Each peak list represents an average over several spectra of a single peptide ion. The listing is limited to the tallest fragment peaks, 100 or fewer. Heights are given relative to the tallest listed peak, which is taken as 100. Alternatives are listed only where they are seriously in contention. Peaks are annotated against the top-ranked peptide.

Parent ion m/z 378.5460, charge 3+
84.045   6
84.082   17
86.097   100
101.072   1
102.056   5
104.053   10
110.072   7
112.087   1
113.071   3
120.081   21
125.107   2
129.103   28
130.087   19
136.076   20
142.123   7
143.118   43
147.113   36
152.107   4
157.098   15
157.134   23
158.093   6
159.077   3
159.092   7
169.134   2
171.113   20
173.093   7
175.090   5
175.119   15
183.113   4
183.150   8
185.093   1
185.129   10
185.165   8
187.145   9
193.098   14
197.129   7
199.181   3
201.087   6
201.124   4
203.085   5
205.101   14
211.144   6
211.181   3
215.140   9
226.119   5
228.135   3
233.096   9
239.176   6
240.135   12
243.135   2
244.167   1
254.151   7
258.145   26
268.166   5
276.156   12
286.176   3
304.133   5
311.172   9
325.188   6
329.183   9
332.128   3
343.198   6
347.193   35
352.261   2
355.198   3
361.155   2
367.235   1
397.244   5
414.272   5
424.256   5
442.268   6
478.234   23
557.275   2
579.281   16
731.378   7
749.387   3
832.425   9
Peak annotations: 147.113 (y1), 276.156 (y2), 347.193 (y3), 478.234 (y4), 579.281 (y5), 749.387 (y7), 171.113 (b2), 442.268 (b5), 129.103 (y1-H2O), 130.087 (y1-NH3), 258.145 (y2-H2O), 329.183 (y3-H2O), 731.378 (y7-H2O), 832.425 (y8-H2O), 367.235 (b4-H2O), 424.256 (b5-H2O), 143.118 (a2), 414.272 (a5), 157.134 (internal AL-CO), 159.077 (internal TG), 173.093 (internal AE-CO), 175.090 (internal MA-CO), 185.129 (internal AL), 187.145 (internal LT-CO), 197.129 (internal LT-H2O), 201.087 (internal AE), 203.085 (internal MA), 205.101 (internal TM-CO), 215.140 (internal LT), 233.096 (internal TM), 268.166 (internal ALT-H2O), 286.176 (internal ALT), 304.133 (internal TMA), 332.128 (internal MAE), 343.198 (internal ALTG), 84.045 (Imm-E-H2O), 84.082 (Imm-K-NH3), 86.097 (Imm-L/I), 102.056 (Imm-E), 104.053 (Imm-M)
Candidate sequences:
  VALTGLTMAEK	0.99
Modifications: none
Elemental formula: C49H88N12O16S

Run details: The sample was obtained from Escherichia coli. Tandem mass spectra were obtained by HCD.